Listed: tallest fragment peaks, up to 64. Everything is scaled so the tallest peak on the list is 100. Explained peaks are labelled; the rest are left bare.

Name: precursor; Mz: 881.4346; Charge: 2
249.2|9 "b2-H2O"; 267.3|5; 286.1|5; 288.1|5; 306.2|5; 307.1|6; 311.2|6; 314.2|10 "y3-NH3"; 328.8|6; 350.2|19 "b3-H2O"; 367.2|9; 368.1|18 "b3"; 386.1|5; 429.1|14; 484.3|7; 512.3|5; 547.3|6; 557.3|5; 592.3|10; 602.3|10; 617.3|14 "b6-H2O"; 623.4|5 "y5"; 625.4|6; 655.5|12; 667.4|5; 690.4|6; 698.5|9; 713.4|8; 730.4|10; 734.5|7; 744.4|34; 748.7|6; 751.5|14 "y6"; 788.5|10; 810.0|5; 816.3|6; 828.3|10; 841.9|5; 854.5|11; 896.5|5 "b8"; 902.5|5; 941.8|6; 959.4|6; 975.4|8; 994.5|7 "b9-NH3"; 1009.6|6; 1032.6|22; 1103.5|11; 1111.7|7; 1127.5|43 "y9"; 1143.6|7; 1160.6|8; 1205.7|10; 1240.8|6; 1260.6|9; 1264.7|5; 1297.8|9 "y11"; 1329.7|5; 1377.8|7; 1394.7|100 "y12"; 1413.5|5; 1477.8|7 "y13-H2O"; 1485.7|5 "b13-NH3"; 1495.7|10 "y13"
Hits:
1. EHTPGINFDQYEAIK, 99%
Modifications: none
Precursor mass error: +10.0 ppm
Intensity explained: 41%
Bonds covered: 7 of 14

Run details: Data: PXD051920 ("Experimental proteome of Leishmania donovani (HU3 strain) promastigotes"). The specimen is from Leishmania donovani. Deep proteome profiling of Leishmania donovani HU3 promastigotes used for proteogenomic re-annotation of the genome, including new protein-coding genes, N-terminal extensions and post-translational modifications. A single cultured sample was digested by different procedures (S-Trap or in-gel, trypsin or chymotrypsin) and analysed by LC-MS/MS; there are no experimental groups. Enzyme: trypsin. Analysis was carried out on LTQ Orbitrap Velos. Fragment tolerance: 0.5 m/z.